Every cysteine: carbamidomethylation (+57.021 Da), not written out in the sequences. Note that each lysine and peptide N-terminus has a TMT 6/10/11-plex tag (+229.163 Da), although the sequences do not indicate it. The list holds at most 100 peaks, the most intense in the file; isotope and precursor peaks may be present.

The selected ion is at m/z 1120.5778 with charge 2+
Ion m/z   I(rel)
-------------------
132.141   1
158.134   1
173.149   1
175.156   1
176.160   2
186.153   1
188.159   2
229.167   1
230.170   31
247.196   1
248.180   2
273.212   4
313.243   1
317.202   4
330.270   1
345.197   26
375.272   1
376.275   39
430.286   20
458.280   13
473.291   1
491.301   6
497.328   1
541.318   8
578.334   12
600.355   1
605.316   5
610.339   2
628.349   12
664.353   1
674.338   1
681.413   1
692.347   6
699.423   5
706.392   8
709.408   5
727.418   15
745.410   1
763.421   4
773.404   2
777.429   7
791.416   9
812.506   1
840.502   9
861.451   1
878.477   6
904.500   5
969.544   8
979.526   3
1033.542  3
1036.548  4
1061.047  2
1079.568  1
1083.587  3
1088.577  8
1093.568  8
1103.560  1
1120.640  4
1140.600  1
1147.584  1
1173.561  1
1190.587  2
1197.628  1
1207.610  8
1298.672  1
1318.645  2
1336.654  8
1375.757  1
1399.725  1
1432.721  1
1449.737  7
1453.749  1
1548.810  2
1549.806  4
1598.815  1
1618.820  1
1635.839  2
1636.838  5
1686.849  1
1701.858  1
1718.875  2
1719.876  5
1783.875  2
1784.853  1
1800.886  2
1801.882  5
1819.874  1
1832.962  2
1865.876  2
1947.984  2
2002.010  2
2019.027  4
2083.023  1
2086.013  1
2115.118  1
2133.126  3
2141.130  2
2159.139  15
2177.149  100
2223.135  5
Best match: DLM[Oxidation]SVIENGGTTAQSDK (50%) / DIM[Oxidation]SVIENGGTTAQSDK (50%)
Peaks accounted for, assuming the first: {"376.275": "y1", "491.301": "y2", "578.334": "y3", "706.392": "y4", "777.429": "y5", "878.477": "y6", "979.526": "y7", "1036.548": "y8", "1093.568": "y9", "1207.610": "y10", "1336.654": "y11", "1449.737": "y12", "1548.810": "y13", "1635.839": "y14", "345.197": "b1", "458.280": "b2", "605.316": "b3", "692.347": "b4", "791.416": "b5", "904.500": "b6", "1033.542": "b7", "1147.584": "b8", "473.291": "y2-H2O", "861.451": "y6-NH3", "1190.587": "y10-NH3", "1318.645": "y11-H2O", "1432.721": "y12-NH3", "1618.820": "y14-NH3", "1718.875": "y15-CH4SO", "541.318": "b3-CH4SO", "628.349": "b4-CH4SO", "674.338": "b4-H2O", "727.418": "b5-CH4SO", "773.404": "b5-H2O", "840.502": "b6-CH4SO", "969.544": "b7-CH4SO", "1083.587": "b8-CH4SO", "1197.628": "b10-CH4SO", "1298.672": "b11-CH4SO", "1399.725": "b12-CH4SO", "1598.815": "b14-CH4SO", "1800.886": "b16-CH4SO", "317.202": "a1", "430.286": "a2", "664.353": "a4", "763.421": "a5", "1088.577": "prec-CH4SO++", "230.170": "cleaved tag"}

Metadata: Species: Staphylococcus aureus. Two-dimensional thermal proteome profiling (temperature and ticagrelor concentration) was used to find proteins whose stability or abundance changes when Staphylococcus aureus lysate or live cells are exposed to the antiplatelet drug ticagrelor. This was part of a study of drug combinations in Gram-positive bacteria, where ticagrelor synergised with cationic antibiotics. Sample conditions: tmt mix: ticagrelor doses and temperatures (2D thermal proteome profiling). The protease here was trypsin. MS/MS acquired on Q Exactive.